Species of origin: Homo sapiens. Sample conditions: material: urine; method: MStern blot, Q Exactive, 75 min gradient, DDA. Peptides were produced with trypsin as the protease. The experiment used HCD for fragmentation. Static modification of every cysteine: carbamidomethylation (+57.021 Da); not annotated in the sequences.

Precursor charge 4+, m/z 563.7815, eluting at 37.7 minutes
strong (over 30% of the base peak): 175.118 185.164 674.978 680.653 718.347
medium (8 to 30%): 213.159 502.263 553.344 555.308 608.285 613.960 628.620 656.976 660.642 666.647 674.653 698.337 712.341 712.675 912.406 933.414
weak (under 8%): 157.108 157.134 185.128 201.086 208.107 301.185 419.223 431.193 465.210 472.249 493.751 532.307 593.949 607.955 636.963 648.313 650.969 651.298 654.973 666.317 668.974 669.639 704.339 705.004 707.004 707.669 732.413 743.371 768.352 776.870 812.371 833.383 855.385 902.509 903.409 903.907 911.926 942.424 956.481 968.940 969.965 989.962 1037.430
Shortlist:
1) VLAEMREQYEAMAERNRR - 0.99
Elemental formula: C92H154N32O30S2 | Theoretical neutral mass: 2251.0950 Da | Explained intensity: 50% | Backbone bonds with an ion: 10 of 17 | Protein match: Keratin, type I cytoskeletal 13 (KRT13, P13646) | Protein positions: 273-290 | Order taken from the database: M5-R6, Y9-E10, A11-E14, R15-R17
Annotation: 157.11 = y(1)-H2O, 157.13 = int(LA-CO), 175.12 = y(1), 185.13 = int(LA), 185.16 = a(2), 201.09 = int(AE), 213.16 = b(2), 301.19 = y(4)^2, 493.75 = y(8)-NH3^2, 502.26 = y(8)^2, 613.96 = y(14)^3, 648.31 = y(10)^2, 656.98 = y(15)^3, 680.65 = y(16)^3, 712.34 = y(11)^2, 718.35 = y(17)^3, 768.35 = y(12)-NH3^2, 776.87 = y(12)^2, 911.93 = y(14)-NH3^2